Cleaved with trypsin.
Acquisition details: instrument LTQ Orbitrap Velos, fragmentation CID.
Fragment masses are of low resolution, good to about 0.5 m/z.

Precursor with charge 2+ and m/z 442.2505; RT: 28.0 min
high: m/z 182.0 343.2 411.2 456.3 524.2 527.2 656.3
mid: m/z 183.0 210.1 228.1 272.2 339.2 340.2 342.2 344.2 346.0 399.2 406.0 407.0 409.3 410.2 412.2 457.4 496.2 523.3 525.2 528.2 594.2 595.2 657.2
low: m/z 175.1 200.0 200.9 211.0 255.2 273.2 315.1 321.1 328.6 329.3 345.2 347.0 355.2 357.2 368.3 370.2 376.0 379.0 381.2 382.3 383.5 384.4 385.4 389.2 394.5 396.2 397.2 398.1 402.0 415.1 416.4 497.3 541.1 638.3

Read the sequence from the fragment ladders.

The precursor appears at m/z 442.2505 with charge 2+; its neutral mass is 882.486 Da.

y-ion ladder, read starting at the C-terminus, from H2O plus a proton (19.018):
y1 175.1: +156.1 = R
y2 272.2: +97.1 = P
y3 343.2: +71.0 = A
y4 456.3: +113.1 = L/I
y5 527.2: +70.9 = A
y6 656.3: +129.1 = E
From the final y ion to the whole peptide (MH+): 227.2 = a gap consistent with A + R, or K/Q + V, or L/I + N

The b series goes from the N-terminus, and its starting value is a proton (1.007):
b2 228.1: +227.1 = a gap consistent with A + R, or K/Q + V, or L/I + N
b3 357.2: +129.1 = E

Combined: [227.1]EALAPR. These steps give only the mass of each gap. Leu and Ile weigh the same, so both are written L.

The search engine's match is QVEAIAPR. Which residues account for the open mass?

QV accounts for the 227.1 gap (calc. 227.127).
Whole peptide: calculated 882.492 Da, measured 882.486.

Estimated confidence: 0.99
Fragment assignments: 175.1 (y1), 200.0 (a2), 210.1 (b2-H2O), 228.1 (b2), 255.2 (y2-NH3), 272.2 (y2), 339.2 (b3-H2O), 340.2 (b3-NH3), 343.2 (y3), 357.2 (b3), 410.2 (b4-H2O), 411.2 (b4-NH3), 412.2 (b4-NH3 13C), 456.3 (y4), 457.4 (y4 13C), 523.3 (b5-H2O), 524.2 (b5-NH3), 525.2 (b5-NH3 13C), 527.2 (y5), 528.2 (y5 13C), 656.3 (y6), 657.2 (y6 13C)